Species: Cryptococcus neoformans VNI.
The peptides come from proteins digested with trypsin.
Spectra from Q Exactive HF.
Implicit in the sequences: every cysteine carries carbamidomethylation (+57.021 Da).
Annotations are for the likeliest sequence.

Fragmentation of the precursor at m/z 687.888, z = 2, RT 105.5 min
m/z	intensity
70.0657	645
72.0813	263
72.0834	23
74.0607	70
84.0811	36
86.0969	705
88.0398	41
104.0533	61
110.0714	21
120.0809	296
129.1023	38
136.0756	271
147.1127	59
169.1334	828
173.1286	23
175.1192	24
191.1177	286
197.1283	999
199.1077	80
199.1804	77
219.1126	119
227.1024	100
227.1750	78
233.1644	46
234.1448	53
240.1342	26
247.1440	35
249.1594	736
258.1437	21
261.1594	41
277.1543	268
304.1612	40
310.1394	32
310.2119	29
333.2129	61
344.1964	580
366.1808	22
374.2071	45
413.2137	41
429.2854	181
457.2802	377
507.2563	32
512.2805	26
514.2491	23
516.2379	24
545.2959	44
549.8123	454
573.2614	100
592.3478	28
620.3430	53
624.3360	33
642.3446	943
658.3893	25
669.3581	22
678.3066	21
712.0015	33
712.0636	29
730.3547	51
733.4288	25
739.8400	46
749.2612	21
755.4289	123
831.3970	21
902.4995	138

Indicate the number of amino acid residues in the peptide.
The peptide is 12 residues long.

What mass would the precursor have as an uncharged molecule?
The neutral mass is 1373.761 Da, from (m/z − 1.00728) × 2.

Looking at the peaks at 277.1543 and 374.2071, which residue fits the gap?
For a gap of 97.0528, the match is proline (P), with residue mass 97.0528.

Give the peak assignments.
147.1127  y1
234.1448  y2
333.2129  y3
545.2959  y5
642.3446  y6
755.4289  y7
902.4995  y8
549.8123  y10++
277.1543  b2
374.2071  b3
620.3430  b5
733.4288  b6
129.1023  y1-H2O
624.3360  y6-H2O
249.1594  a2
592.3478  a5
169.1334  internal-PV-CO
197.1283  internal-PV
233.1644  internal-FL-CO
247.1440  internal-VF
261.1594  internal-FL
310.1394  internal-PPD
310.2119  internal-IPV
344.1964  internal-PVF
457.2802  internal-IPVF
70.0657  imm(P)
72.0813  imm(V)
84.0811  imm(K-NH3)
86.0969  imm(L/I)
88.0398  imm(D)
120.0809  imm(F)
136.0756  imm(Y)

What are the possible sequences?
1. YIPVFLPPDVSK (0.99)